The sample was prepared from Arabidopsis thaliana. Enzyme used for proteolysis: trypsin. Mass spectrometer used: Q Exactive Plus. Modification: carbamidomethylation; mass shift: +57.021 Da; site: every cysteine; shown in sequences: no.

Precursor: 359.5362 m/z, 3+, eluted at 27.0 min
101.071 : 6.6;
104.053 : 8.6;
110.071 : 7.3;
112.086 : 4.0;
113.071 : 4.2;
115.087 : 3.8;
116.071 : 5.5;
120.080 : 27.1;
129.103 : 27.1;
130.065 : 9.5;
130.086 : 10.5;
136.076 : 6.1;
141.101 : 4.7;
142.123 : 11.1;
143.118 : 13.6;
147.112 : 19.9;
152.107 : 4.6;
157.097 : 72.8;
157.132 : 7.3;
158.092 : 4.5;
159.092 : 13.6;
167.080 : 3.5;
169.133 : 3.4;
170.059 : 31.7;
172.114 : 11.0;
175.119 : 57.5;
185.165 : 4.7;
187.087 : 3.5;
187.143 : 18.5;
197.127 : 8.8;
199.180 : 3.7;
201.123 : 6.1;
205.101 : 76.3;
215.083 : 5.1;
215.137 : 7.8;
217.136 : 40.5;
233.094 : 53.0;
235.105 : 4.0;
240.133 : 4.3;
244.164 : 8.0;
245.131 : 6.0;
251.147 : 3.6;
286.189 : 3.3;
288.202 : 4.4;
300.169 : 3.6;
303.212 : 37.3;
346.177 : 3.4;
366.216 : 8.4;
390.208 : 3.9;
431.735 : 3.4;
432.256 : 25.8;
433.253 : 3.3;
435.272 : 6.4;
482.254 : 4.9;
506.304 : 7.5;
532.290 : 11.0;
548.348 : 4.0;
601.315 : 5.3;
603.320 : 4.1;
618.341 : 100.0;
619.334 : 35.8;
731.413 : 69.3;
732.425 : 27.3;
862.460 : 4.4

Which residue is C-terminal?
Arginine [R].

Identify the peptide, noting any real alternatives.
ITMIWEKR
Match confidence: 99%

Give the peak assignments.
104.053: Imm-M, 112.086: Imm-R-NH3, 158.092: y1-NH3+, 159.092: Imm-W, 175.119: y1+, 187.143: a2+, 197.127: b2-H2O+, 215.137: b2+, 286.189: y2-NH3+, 303.212: y2+, 346.177: b3+, 366.216: y5++, 431.735: y6++, 432.256: y3+, 482.254: y7++, 601.315: y4-NH3+, 618.341: y4+, 731.413: y5+, 862.460: y6+

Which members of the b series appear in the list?
b2 and b3.

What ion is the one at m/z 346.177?
The ion at m/z 346.177 is b3+, corresponding to the first 3 residues (ITM), charge 1+.